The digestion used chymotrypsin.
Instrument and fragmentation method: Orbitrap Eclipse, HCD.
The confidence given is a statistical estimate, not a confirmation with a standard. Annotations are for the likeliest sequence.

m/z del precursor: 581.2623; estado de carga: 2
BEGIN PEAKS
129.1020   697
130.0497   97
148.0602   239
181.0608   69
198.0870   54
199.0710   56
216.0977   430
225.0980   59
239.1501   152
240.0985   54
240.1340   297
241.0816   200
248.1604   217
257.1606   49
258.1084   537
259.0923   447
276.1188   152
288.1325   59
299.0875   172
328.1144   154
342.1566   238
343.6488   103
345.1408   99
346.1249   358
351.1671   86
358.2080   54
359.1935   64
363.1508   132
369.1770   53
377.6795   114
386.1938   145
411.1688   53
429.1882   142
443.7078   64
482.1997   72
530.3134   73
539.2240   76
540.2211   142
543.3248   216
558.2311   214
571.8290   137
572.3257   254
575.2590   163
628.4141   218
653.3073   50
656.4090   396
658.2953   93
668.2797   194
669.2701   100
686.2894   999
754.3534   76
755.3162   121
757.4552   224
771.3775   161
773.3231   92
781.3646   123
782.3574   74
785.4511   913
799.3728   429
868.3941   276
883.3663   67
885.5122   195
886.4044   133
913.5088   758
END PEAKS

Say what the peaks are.
y1 +E (148.0602), y2 +Q (276.1188), y3 +S (363.1508), b3 +FGH (342.1566), b4 +S (429.1882), b5 +E (558.2311), b6 +Q (686.2894), b6++ (343.6488), b7 +I (799.3728), b8 +S (886.4044), b8++ (443.7078), y1-H2O (130.0497), y2-H2O (258.1084), y2-NH3 (259.0923), y3-H2O (345.1408), y3-NH3 (346.1249), b5-H2O (540.2211), b6-H2O (668.2797), b7-H2O (781.3646), b8-H2O (868.3941), a6 (658.2953), a7 (771.3775), internal-SQ-H2O (198.0870), internal-SQ (216.0977), internal-HS (225.0980), internal-HSEQ (482.1997)

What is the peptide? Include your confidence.
1. FGHSEQISQE (0.99)

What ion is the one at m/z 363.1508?
Peak at m/z 363.1508, assigned y3: the last 3 residues (SQE), charge 1+.

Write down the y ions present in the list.
y1, y2 and y3.